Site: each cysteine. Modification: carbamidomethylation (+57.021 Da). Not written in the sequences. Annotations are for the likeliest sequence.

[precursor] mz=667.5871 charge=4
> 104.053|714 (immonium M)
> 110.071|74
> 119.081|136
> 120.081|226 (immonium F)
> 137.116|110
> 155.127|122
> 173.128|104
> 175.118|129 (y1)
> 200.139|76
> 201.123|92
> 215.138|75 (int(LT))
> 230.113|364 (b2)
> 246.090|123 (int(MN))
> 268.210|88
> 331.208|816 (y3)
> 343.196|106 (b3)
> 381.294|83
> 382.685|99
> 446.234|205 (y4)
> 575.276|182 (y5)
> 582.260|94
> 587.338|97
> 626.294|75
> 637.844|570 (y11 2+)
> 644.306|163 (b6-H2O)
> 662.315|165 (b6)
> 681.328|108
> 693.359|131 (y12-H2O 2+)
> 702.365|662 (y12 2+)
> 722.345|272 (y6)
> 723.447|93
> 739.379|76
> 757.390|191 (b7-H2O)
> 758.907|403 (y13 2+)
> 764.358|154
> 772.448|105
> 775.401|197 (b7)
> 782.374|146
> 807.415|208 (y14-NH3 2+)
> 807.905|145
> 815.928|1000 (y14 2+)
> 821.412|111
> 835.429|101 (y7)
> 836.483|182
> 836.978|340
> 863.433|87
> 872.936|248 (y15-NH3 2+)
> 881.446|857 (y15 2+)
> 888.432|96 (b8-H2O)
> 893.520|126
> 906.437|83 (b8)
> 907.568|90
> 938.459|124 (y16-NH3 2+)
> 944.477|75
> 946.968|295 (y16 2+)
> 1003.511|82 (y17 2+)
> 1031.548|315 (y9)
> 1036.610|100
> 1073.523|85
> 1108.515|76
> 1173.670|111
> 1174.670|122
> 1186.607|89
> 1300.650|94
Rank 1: TQLTSMLMMNLESRPVIFEDVGR
Confidence: 99%
Formula: C114H191N31O36S3
Precursor mass error: -1.4 ppm
Cleavages seen: 16 of 22
Protein: Mitochondrial-processing peptidase subunit alpha (PMPCA, Q10713)
Position in protein: 429-451
Neutral mass: 2666.319 Da
Order not shown by the fragments: T1-Q2, T4-M6, S13-R14, P15-V16, V21-G22

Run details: The sample analysed here came from Homo sapiens. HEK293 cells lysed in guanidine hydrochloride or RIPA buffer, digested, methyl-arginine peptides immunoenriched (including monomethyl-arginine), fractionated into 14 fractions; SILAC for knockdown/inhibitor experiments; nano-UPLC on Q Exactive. Proteins were proteolysed with trypsin. How were the ions fragmented? By HCD.